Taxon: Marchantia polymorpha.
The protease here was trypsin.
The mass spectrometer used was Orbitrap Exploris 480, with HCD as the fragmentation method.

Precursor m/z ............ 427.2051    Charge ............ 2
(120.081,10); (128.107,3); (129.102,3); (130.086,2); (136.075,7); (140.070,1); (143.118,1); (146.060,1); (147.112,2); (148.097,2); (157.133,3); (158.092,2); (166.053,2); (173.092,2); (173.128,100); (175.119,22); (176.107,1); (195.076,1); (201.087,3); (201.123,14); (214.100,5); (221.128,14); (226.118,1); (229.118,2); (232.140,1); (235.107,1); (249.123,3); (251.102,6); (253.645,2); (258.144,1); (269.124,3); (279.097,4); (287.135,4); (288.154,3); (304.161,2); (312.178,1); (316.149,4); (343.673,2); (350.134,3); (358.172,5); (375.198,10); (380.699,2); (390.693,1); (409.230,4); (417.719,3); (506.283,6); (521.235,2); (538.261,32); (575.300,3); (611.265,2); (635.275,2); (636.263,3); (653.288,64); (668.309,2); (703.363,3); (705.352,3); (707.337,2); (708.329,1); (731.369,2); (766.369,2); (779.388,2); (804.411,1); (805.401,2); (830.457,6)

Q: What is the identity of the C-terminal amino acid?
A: R, that is, arginine.

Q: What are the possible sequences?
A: SLDYAER
Certainty: very strong, 99%

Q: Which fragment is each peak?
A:
m/z 175.12: y1
m/z 304.16: y2
m/z 375.20: y3
m/z 538.26: y4
m/z 653.29: y5
m/z 766.37: y6
m/z 201.12: b2
m/z 316.15: b3
m/z 158.09: y1-NH3
m/z 287.14: y2-NH3
m/z 358.17: y3-NH3
m/z 521.24: y4-NH3
m/z 635.28: y5-H2O
m/z 636.26: y5-NH3
m/z 173.13: a2
m/z 288.15: a3
m/z 173.09: int AE-CO
m/z 201.09: int AE
m/z 229.12: int LD
m/z 235.11: int YA
m/z 251.10: int DY-CO
m/z 279.10: int DY
m/z 350.13: int DYA
m/z 136.08: Y immonium

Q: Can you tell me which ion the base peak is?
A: What appears at m/z 173.128 is a2, namely the first 2 residues (SL), charge 1+, minus CO.